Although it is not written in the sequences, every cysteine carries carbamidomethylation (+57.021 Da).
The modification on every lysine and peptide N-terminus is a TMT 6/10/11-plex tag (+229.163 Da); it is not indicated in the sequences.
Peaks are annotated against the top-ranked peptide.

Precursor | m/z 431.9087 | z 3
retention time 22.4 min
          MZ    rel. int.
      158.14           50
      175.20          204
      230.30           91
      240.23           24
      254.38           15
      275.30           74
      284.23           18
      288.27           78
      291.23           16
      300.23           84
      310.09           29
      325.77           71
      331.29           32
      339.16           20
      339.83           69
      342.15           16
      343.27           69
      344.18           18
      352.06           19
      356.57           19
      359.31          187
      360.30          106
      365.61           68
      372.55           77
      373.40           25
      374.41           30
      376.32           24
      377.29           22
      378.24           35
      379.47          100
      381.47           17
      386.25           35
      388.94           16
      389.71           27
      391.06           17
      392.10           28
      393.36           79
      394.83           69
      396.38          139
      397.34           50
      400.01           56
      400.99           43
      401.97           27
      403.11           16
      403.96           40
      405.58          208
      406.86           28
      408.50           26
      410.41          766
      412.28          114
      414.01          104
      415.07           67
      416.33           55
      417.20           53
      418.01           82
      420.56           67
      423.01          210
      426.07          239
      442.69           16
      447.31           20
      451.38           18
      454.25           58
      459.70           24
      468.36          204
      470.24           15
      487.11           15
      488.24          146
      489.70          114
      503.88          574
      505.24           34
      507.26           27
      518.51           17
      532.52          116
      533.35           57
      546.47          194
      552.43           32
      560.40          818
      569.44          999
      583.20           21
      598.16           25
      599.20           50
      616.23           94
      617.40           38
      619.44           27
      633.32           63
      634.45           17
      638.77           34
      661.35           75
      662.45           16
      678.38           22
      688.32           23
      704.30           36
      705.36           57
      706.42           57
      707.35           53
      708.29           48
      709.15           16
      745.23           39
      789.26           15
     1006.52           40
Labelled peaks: 560.40 is b7^2+; 503.88 is b6^2+; 426.07 is parent-H2O^3+; 175.20 is y1; 468.36 is b5^2+; 359.31 is y3; 488.24 is y4; 393.36 is b1; 288.27 is y2; 158.14 is y1-NH3; 1006.52 is b6; 678.38 is b3
Possible sequences:
1) YREQEAIR (confidence 99%)
Chemical formula: C53[13C]4H93N16[15N]O17; Theoretical neutral mass: 1292.7040 Da; Precursor error: +0.2 ppm; Matched intensity: 30%; Bond coverage: 6 of 7; From protein: Muskelin (Mkln1, O89050); Observed mass: 1292.704 Da; Order not shown by the fragments: R2-E3

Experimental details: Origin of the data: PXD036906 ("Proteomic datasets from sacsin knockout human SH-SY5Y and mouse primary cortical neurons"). The specimen is from Mus musculus. The protease here was trypsin. Dissociation method: CID. Fragment tolerance: 0.5 m/z.